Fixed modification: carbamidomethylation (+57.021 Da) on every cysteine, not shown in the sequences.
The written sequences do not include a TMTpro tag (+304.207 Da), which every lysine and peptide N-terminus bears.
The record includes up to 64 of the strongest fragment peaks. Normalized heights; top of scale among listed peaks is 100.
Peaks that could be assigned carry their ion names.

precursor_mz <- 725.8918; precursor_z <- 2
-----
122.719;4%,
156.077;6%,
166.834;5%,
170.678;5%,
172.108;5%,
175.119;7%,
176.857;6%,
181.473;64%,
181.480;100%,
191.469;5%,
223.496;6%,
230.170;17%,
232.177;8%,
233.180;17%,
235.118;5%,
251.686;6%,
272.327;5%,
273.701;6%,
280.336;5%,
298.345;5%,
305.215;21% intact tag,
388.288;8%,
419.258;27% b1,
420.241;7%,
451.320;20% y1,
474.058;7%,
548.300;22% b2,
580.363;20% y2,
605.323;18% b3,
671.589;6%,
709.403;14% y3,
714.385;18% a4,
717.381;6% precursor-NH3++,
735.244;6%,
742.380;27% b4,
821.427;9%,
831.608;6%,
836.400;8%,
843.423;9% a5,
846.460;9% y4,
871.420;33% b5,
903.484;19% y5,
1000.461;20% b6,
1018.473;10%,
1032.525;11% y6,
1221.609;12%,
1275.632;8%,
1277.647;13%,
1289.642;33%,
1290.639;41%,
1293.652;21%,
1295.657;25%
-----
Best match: NEGHEEK
Certainty: 0.99
Mass error: -1.3 ppm
Explained intensity: 37%
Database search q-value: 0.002
Species: Mus musculus
Measured neutral mass: 1449.769 Da

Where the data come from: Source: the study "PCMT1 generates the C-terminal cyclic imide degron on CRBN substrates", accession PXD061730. The study covers Homo sapiens and Mus musculus. Recorded for this sample: run type: fraction series; material: hippocampus; tmt channels: wild type and Crbn knockout mice (4 each); fraction: 4. Digested with trypsin. Acquisition: HCD on Orbitrap Eclipse.